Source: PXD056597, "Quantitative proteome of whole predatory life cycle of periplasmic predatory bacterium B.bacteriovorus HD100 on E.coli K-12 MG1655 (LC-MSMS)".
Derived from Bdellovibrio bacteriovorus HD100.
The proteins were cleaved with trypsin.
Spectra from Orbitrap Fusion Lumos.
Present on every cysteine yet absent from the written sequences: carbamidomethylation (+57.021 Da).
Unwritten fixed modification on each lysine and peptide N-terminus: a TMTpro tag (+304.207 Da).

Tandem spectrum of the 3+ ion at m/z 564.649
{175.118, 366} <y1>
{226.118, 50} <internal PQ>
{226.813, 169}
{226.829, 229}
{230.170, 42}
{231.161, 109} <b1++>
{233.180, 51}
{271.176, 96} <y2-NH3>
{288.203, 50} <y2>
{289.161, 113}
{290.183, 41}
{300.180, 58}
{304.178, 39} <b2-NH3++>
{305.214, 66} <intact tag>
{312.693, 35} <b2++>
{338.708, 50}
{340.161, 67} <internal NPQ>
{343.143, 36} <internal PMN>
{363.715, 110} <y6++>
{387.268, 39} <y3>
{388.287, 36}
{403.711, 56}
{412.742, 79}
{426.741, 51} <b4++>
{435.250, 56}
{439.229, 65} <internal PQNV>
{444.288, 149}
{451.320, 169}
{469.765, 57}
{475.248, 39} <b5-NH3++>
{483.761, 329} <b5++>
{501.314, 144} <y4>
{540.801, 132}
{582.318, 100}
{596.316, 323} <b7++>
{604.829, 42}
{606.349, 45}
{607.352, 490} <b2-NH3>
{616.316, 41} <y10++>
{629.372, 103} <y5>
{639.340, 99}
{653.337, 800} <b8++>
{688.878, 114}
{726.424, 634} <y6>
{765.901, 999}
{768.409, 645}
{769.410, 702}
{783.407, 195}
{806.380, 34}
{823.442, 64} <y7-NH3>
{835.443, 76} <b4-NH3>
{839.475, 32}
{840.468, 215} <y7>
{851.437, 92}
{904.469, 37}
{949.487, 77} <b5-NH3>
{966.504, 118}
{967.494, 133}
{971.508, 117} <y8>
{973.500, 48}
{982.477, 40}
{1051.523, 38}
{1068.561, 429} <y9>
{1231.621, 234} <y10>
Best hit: RYPMNPQNVIR (high, 99%)
Mods: only the fixed ones
Chemical formula: C68[13C]7H123N21[15N]2O19S
Theoretical neutral mass: 1690.9262 Da
Backbone bonds with an ion: 10 of 10
Protein match: Hydrolase, alpha/beta fold family (Bd2417, Q6MKH5)
Measured neutral mass: 1690.925 Da